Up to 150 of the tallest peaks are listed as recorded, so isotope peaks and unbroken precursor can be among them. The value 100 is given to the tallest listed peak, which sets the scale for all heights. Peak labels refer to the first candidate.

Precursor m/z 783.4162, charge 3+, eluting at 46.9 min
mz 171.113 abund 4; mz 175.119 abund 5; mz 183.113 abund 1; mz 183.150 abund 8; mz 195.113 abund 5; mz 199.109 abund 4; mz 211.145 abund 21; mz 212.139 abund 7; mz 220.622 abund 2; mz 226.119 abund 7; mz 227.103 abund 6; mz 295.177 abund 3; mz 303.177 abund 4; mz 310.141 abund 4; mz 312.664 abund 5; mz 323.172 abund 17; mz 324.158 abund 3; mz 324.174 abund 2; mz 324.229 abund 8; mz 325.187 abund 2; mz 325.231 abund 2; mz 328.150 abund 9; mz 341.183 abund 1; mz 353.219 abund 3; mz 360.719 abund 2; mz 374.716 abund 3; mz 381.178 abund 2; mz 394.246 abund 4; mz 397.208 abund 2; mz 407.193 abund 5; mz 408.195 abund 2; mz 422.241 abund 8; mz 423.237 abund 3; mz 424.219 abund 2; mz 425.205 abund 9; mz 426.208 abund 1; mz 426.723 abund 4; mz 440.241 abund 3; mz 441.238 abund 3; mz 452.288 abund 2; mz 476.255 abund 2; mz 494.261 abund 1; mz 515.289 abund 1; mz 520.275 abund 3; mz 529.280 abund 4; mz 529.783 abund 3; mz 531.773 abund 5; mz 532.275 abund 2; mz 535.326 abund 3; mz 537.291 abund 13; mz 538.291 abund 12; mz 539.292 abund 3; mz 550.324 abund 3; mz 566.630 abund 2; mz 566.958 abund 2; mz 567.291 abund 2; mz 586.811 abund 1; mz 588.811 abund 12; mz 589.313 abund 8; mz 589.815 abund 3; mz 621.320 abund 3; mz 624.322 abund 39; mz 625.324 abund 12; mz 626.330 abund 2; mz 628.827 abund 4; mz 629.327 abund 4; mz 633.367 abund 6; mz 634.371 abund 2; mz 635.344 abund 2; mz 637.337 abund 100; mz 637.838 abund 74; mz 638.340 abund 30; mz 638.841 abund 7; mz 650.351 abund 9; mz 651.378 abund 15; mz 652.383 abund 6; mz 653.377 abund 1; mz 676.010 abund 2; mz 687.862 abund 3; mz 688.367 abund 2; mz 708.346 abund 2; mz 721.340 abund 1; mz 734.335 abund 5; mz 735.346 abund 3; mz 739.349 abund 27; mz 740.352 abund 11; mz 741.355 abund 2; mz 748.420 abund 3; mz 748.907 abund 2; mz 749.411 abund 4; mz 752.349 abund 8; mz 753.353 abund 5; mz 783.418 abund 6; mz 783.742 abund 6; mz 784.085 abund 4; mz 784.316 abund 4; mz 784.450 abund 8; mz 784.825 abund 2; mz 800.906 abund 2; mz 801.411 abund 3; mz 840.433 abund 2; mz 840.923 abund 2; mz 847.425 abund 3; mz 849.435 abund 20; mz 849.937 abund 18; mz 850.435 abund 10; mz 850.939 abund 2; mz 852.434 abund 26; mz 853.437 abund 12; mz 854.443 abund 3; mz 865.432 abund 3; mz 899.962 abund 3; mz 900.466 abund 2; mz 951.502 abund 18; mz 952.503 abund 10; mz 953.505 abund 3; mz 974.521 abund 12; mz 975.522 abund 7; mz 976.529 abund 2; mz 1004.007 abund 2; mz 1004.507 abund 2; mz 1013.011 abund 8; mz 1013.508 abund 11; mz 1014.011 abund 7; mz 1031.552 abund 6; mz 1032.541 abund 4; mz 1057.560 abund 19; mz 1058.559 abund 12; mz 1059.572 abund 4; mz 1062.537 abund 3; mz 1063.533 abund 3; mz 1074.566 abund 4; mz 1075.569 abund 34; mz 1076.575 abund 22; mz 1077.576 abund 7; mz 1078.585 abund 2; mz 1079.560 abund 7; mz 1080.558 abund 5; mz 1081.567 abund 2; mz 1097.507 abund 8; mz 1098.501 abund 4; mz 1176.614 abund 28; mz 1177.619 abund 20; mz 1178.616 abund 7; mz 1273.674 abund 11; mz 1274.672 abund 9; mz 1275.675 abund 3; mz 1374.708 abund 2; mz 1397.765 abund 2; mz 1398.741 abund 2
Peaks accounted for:
637.337 y11^2+
637.838 y11^2+ isotope
624.322 y5
1075.569 b10
638.340 y11^2+ 2nd isotope
1176.614 y10
739.349 y6
852.434 y7
1076.575 b10 isotope
211.145 b2
849.435 y15^2+
1177.619 y10 isotope
1057.560 b10-H2O
849.937 y15^2+ isotope
951.502 y8
323.172 internal PPQ
651.378 b6
537.291 y4
853.437 y7 isotope
625.324 y5 isotope
588.811 y10^2+
974.521 b9
538.291 internal PIPET
1058.559 b10-H2O isotope
740.352 y6 isotope
1273.674 y11
1013.508 y18^2+ isotope
850.435 y15^2+ 2nd isotope
952.503 y8 isotope
1274.672 y11 isotope
425.205 internal PETP
328.150 internal PET
650.351 internal PPQVLD
589.313 y10^2+ isotope
183.150 a2
324.229 b3
422.241 internal PPQV
1013.011 y18^2+
1079.560 y9
1077.576 b10 2nd isotope
975.522 b9 isotope
1014.011 y18^2+ 2nd isotope
226.119 internal PQ
638.841 y11^2+ 3rd isotope
1178.616 y10 2nd isotope
652.383 b6 isotope
783.418 precursor^3+
633.367 b6-H2O
227.103 internal PE
531.773 y9-NH3^2+
175.119 y1
312.664 y5^2+
195.113 internal PP
1080.558 y9 isotope
1059.572 b10-H2O 2nd isotope
426.723 y7^2+
629.327 y11-NH3^2+ isotope
310.141 internal PET-H2O
628.827 y11-NH3^2+
199.109 internal TP
171.113 internal TP-CO
303.177 y2
854.443 y7 2nd isotope
589.815 y10^2+ 2nd isotope
1275.675 y11 2nd isotope
748.420 b7
539.292 internal PIPET isotope
1062.537 y9-NH3
953.505 y8 2nd isotope
440.241 y3
441.238 internal IPET
550.324 b5
687.862 y12^2+
899.962 y16^2+
801.411 y14^2+ isotope
535.326 internal PPQVL
324.158 internal PPQ[Deamidated]
1063.533 y9-NH3 isotope
1004.507 y18-H2O^2+ isotope
840.923 y15-NH3^2+
900.466 y16^2+ isotope
626.330 y5 2nd isotope
1004.007 y18-H2O^2+
324.174 internal PPQ isotope
635.344 internal PIPETP
840.433 y15-H2O^2+
424.219 internal TPPQ
688.367 y12^2+ isotope
850.939 y15^2+ 3rd isotope
1081.567 y9 2nd isotope
532.275 y9-NH3^2+ isotope
741.355 y6 2nd isotope
220.622 y3^2+
325.231 b3 isotope
634.371 b6-H2O isotope
476.255 y8^2+
976.529 b9 2nd isotope
325.187 internal PQV
800.906 y14^2+
1374.708 y12
1078.585 b10 3rd isotope
426.208 internal PETP isotope
721.340 y6-H2O
Candidates: {"IPIPETPPQ[Deamidated]TPPQVLDSPHQR": "secure"}
Modified residues: deamidation on Q9; Molecular formula: C105H166N28O33; Monoisotopic mass: 2347.2172 Da; Error: +4.1 ppm; Bonds covered: 17 of 20; From protein: Connector enhancer of kinase suppressor of ras 1 (CNKSR1, Q969H4); Location: 284-304; Species: Homo sapiens; Neutral mass: 2347.227 Da; Order not shown by the fragments: I1-P2, P4-E5, P8-Q9

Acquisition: Organism of origin: Homo sapiens. Peptides were produced with trypsin as the protease. Ion dissociation was performed by HCD.